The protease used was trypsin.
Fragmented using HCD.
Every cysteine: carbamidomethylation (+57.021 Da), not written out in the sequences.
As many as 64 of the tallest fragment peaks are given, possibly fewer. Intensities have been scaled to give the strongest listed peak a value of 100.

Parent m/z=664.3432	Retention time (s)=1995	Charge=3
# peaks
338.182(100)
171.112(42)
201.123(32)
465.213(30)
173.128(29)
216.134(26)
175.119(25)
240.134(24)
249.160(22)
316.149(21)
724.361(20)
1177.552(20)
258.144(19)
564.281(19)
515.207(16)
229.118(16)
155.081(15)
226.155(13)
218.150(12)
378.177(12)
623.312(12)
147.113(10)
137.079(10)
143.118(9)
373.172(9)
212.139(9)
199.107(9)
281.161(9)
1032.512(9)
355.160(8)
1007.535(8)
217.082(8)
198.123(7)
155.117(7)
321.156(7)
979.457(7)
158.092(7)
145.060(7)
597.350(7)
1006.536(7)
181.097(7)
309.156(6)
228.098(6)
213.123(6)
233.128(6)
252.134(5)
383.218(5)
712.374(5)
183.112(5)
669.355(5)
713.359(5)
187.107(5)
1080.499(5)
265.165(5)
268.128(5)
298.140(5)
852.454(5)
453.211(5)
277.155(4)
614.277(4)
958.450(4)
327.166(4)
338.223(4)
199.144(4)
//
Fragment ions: 147.113 (y1), 218.150 (y2), 378.177 (y3), 465.213 (y4), 564.281 (y5), 979.457 (y9), 1080.499 (y10), 1177.552 (y11), 171.112 (b2), 258.144 (b3), 201.123 (y2-NH3), 240.134 (b3-H2O), 143.118 (a2), 298.140 (SLD-H2O internal), 316.149 (SLD internal), 373.172 (GSLD internal), 515.207 (PTSND internal), 614.277 (PTSNDV internal)
ID: LGSLDLSKPTSNDVVSCAK
Reliability: 0.99
Theoretical neutral mass: 1990.0041 Da | Precursor error: +1.8 ppm | Measured neutral mass: 1990.008 Da